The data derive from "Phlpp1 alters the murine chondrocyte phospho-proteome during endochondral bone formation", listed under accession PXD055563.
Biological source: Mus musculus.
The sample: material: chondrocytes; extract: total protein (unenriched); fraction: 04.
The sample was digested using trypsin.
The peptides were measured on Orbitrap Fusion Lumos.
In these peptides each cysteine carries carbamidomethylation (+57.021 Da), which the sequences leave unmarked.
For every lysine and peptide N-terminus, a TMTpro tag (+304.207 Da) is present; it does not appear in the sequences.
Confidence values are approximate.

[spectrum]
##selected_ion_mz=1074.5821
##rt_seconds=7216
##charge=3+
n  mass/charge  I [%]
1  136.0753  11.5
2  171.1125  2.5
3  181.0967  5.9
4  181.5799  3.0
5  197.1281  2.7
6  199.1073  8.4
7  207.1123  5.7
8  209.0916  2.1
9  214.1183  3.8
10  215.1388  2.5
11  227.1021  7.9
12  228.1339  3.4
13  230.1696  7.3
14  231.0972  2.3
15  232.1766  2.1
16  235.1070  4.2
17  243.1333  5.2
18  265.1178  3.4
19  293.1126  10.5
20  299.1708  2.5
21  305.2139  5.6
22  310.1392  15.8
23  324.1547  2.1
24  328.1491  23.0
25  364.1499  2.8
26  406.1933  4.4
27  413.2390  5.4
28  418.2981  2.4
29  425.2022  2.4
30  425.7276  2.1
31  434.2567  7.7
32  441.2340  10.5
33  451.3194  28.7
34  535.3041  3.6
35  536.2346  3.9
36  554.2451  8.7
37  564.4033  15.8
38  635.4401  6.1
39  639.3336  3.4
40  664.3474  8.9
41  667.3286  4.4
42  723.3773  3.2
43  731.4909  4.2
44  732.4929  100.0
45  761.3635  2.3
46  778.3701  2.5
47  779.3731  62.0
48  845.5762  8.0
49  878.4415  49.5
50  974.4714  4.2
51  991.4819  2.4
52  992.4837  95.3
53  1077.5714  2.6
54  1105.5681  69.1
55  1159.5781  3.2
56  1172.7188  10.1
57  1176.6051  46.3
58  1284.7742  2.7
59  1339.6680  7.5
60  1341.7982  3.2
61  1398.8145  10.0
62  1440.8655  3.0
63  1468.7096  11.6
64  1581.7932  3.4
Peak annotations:
imm(Y)	136.0753
internal PT-CO	171.1125
internal PT-H2O	181.0967
internal PT	199.1073
internal AY-CO	207.1123
internal EP-H2O	209.0916
internal VN	214.1183
internal EI-CO	215.1388
internal EP	227.1021
internal NL	228.1339
internal TE	231.0972
internal AY	235.1070
internal EI	243.1333
internal YE-CO	265.1178
internal YE	293.1126
internal NLA	299.1708
cleaved tag	305.2139
internal EPT-H2O	310.1392
internal PEP	324.1547
internal EPT	328.1491
internal AYE	364.1499
internal YEI	406.1933
internal PEPT	425.2022
b1	434.2567
internal PTEI	441.2340
y1	451.3194
b2	535.3041
internal PEPTE	554.2451
y2	564.4033
y3	635.4401
b3	664.3474
internal PEPTEI	667.3286
y4	732.4929
b4-H2O	761.3635
b4	779.3731
y5	845.5762
b5	878.4415
b6-H2O	974.4714
b6	992.4837
a7	1077.5714
b7	1105.5681
b8-NH3	1159.5781
y8	1172.7188
b8	1176.6051
b9	1339.6680
y10	1398.8145
b10	1468.7096
b11	1581.7932
Peptide: ETEDVNLAYEILEPEPTEIPALK 99%
Formula: C133[13C]14H235N27[15N]4O48 | Calculated monoisotopic mass: 3220.7252 Da | Backbone bonds with an ion: 18 of 22 | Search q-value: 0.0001 | Taxon: Mus musculus